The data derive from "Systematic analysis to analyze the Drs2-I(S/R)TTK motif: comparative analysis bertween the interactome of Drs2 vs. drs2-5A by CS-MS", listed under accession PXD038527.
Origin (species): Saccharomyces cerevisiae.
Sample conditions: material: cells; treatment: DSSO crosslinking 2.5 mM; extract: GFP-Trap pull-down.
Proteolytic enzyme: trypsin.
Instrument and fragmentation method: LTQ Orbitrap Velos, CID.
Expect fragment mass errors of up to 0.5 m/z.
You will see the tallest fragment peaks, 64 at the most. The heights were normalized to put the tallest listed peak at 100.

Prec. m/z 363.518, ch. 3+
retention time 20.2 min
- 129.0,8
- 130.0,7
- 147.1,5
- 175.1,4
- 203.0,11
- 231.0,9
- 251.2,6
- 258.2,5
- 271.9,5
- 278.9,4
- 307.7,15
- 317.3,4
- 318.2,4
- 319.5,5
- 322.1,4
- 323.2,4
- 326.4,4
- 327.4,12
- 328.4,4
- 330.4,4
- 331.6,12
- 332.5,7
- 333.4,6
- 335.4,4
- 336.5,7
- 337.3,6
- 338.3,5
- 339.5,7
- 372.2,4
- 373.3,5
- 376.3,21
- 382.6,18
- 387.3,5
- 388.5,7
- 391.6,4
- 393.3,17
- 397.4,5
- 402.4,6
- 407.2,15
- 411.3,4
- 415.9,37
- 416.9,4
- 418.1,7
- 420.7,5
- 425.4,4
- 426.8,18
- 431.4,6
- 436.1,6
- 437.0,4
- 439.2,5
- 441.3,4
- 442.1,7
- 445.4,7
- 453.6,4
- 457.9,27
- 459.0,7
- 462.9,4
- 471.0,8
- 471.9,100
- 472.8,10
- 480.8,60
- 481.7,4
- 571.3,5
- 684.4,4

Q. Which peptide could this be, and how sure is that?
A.
  M[+15.9949]KTPPNQEK (90%)

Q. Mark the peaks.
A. y7^2+ or b7^2+ 407.2 | y3^2+ 203.0 | y1 147.1 | b5 571.3